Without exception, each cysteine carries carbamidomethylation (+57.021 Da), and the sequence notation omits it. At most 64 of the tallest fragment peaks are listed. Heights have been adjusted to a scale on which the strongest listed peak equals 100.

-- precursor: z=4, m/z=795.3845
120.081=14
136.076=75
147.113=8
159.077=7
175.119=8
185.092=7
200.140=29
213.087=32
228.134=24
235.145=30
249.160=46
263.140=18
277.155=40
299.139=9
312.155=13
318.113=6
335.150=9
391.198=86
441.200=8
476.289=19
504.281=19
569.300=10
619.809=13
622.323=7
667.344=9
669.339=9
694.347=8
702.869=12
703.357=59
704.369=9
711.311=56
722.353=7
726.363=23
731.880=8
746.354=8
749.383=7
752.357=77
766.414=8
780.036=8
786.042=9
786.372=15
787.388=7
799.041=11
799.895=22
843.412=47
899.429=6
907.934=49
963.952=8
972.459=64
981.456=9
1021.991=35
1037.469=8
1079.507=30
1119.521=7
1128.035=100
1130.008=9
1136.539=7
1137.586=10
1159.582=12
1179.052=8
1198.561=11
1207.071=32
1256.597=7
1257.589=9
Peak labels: y1 +R 175.119 | y2 +C 335.150 | y8 981.456 | y10++ +TR 619.809 | y11++ +V 669.339 | y12++ +N 726.363 | y13++ +F 799.895 | y14++ +S 843.412 | y15++ +E 907.934 | y16++ +E 972.459 | y17++ +V 1021.991 | y18++ +D 1079.507 | y19++ +P 1128.035 | y19+++ 752.357 | y20+++ +T 786.042 | y21++ +G 1207.071 | y22++ +V 1256.597 | b2 +YL 277.155 | b3 +N 391.198 | b4 +I 504.281 | b5 +Y 667.344 | b6 +V 766.414 | y15-NH3++ 899.429 | y21-NH3++ 1198.561 | b6-NH3 749.383 | a2 249.160 | a4 476.289 | int(GT) 159.077 | int(SP) 185.092 | int(LN-CO) 200.140 | int(PD) 213.087 | int(LN) 228.134 | int(YV-CO) 235.145 | int(YV) 263.140 | int(PDV) 312.155 | int(PDVE) 441.200 | immonium F 120.081 | immonium Y 136.076 | y20+++ M+1 786.372
Peptide: YLNIYVGTPDVEESFNVTRPVSPHECR
Estimated probability: 99%
Modifications: only the fixed ones | Bonds covered: 19 of 26 | Organism: Gallus gallus | Precursor neutral mass: 3177.509 Da | Residues the ladder does not order: Y1-L2, T18-R19, P20-E25

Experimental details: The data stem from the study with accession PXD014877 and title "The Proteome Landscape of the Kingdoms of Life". Conditions of this sample: organism: Gallus gallus; fraction: high-pH fraction 7. The sample was digested using trypsin. Spectra were acquired by HCD fragmentation; the instrument was Q Exactive.